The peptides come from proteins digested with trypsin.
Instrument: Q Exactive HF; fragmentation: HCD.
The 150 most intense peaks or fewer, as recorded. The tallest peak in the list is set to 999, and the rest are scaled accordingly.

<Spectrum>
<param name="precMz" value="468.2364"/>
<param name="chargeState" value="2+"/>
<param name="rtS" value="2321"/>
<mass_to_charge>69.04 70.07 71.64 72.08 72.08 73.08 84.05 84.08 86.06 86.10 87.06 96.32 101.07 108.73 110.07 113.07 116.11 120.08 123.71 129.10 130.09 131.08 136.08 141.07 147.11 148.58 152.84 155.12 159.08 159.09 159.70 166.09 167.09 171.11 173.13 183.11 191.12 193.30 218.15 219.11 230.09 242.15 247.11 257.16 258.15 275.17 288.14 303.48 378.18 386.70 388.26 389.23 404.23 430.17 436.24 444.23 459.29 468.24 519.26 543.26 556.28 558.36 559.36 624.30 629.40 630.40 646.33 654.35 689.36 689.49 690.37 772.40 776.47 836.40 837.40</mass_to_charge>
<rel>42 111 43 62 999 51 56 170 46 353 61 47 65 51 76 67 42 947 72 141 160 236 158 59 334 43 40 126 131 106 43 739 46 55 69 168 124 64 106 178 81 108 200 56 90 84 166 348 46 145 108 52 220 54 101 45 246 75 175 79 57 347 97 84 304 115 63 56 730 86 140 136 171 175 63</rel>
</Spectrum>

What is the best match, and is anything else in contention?
VM(+15.99)GIDWAK
Certainty: 0.99

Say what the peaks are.
immonium V at 72.08 | immonium V M+1 at 73.08 | immonium K-NH3 at 84.08 | immonium L/I at 86.10 | y1-H2O at 129.10 | y1-NH3 at 130.09 | y1 at 147.11 | immonium W at 159.09 | b2-CH4SO at 183.11 | y2 at 218.15 | a2 at 219.11 | b2 at 247.11 | y3 at 404.23 | precursor-CH4SO(2+) at 436.24 | precursor(2+) at 468.24 | y4 at 519.26 | y6 at 689.36 | y6 M+1 at 690.37 | y7-CH4SO at 772.40 | y7 at 836.40 | y7 M+1 at 837.40